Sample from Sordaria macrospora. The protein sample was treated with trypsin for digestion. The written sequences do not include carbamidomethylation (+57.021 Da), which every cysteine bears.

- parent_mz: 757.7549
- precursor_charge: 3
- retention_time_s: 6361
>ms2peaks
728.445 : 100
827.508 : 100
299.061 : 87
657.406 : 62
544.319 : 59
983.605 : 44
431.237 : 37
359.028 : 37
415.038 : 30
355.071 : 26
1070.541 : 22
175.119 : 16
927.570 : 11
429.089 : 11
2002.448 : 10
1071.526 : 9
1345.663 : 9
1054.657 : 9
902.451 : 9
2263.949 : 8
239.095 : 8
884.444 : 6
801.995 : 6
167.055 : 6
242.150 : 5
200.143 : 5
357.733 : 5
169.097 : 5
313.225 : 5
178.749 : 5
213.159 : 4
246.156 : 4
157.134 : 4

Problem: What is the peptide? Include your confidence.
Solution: {"LAGVSGTSASAPAFAGVVALLNAAR": "99%"}

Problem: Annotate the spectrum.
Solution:
157.134	a2
169.097	int(AP)
175.119	y1
242.150	b3
246.156	y2
431.237	y4
544.319	y5
657.406	y6
728.445	y7
827.508	y8
884.444	b11-H2O
902.451	b11
983.605	y10
1054.657	y11
1070.541	b13
1345.663	b16

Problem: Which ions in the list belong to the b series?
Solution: b3, b11, b13 and b16.